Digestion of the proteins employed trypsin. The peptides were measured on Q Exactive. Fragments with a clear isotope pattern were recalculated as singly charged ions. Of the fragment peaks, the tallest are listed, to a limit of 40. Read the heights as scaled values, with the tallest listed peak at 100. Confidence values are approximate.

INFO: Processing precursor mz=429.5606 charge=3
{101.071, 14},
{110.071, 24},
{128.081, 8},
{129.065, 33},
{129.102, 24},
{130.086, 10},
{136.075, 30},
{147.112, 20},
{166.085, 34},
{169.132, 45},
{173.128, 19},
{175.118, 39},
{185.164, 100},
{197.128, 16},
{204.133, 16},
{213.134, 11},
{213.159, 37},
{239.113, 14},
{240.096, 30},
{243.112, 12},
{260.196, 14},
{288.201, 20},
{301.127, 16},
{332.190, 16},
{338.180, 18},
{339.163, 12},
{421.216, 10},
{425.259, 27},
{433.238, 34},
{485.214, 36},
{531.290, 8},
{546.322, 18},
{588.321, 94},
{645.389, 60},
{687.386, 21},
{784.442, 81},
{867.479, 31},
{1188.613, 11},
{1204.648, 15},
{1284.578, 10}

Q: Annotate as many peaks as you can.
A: 101.071 a1, 110.071 Imm-H, 136.075 Imm-Y, 169.132 int(PV-CO), 175.118 y1, 197.128 int(PV), 213.134 y3++, 239.113 b2-H2O, 240.096 b2-NH3, 288.201 y2, 301.127 int(YH), 338.180 b3-H2O, 339.163 b3-NH3, 425.259 y3, 485.214 b4-H2O, 588.321 y4, 687.386 y5, 784.442 y6, 867.479 y7-CH4SO

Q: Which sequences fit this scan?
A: QQVM[Oxidation]PVYHIR (0.99)

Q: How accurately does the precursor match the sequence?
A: Using the theoretical m/z of 429.5607, one obtains an error of -0.1 ppm.

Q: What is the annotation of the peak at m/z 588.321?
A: At m/z 588.321: y4, corresponding to the last 4 residues (YHIR), charge 1+.

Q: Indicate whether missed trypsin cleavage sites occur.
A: The peptide contains none.

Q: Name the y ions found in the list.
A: y1, y2, y3, y4, y5 and y6.